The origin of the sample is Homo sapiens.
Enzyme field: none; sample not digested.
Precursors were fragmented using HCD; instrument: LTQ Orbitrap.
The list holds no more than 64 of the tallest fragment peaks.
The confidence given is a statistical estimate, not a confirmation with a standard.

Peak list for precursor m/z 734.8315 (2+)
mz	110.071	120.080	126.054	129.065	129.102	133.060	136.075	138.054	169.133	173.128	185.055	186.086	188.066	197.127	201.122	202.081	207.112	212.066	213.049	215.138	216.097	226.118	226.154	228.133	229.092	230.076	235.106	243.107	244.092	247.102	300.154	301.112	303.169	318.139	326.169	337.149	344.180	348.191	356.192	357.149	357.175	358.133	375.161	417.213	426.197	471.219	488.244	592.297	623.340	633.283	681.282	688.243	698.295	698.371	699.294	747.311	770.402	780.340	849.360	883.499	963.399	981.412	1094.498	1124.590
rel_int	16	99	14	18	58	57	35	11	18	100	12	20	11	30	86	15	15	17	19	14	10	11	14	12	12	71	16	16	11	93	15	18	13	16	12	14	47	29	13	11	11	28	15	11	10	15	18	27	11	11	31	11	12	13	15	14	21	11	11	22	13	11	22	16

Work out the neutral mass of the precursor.
It comes to 1467.648 Da, via (m/z − 1.00728) × 2.

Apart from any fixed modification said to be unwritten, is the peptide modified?
The answer is no.

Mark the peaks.
133.060 y1+, 247.102 y2+, 318.139 y3+, 375.161 y4+, 488.244 y5+, 201.122 b2+, 348.191 b3+, 780.340 b7+, 981.412 b9+, 1094.498 b10+, 229.092 y2-H2O+, 230.076 y2-NH3+, 301.112 y3-NH3+, 357.149 y4-H2O+, 358.133 y4-NH3+, 471.219 y5-NH3+, 417.213 b4-H2O+, 633.283 b6-H2O+, 849.360 b8-H2O+, 963.399 b9-H2O+, 173.128 a2+, 129.065 int. GA, 186.086 int. AN, 202.081 int. SN, 207.112 int. FS-CO, 228.133 int. NL, 235.106 int. FS, 243.107 int. GAN, 356.192 int. NLGA, 120.080 immonium F

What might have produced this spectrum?
SLFSSEESNLGANN (0.99)

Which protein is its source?
Vitronectin (VTN, P04004), residues 403 to 416.

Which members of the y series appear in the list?
y1, y2, y3, y4 and y5.

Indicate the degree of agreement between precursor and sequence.
The calculated m/z equals 734.8312; accordingly, the error equals +0.5 ppm.